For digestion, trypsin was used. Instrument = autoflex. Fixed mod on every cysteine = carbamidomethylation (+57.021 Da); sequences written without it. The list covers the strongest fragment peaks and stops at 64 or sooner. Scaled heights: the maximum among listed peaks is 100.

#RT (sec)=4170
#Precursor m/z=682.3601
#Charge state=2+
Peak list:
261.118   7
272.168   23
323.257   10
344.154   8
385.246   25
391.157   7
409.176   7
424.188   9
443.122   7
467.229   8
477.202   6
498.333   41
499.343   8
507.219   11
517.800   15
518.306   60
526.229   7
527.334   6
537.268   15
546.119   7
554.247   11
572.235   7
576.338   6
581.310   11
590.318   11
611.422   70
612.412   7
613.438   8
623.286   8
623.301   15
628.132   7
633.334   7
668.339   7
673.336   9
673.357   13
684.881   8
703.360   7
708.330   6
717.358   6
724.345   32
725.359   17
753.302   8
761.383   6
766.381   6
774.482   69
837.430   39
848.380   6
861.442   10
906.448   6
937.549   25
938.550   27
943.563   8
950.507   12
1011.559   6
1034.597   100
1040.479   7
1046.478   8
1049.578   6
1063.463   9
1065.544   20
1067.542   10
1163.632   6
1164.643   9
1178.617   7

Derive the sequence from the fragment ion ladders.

For the precursor at m/z 682.3601 in charge state 2+, the neutral mass is 1362.706 Da.

y series, C-terminal residue first, counted from water plus a proton (19.018):
y2 272.168: +253.150 = a gap that could be P + R
y3 385.246: +113.078 = L/I
y4 498.333: +113.087 = L/I
y5 611.422: +113.089 = L/I
y6 774.482: +163.060 = Y
y7 937.549: +163.067 = Y
y8 1034.597: +97.048 = P
y9 1163.632: +129.035 = E
Final y -> MH+: 200.08 = a gap that could be A + E

Putting the steps together: [200.08 Da]EPYYLLL[253.150 Da]. This is not a full sequence. Read L as L or I.

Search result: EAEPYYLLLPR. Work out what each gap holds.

Gap 200.08 -> EA (200.080)
Gap 253.150 -> PR (253.154)
Its calculated mass is 1362.718 Da, and the precursor gives 1362.706.

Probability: 99%
What each peak is: 272.168 -> y2, 385.246 -> y3, 498.333 -> y4, 611.422 -> y5, 774.482 -> y6, 937.549 -> y7, 1034.597 -> y8, 517.800 -> y8^2, 1163.632 -> y9, 753.302 -> b6, 409.176 -> b4-18, 572.235 -> b5-18, 848.380 -> b7-18, 673.357 -> parent-18^2, 537.268 -> internal PYYL, 938.550 -> y7+i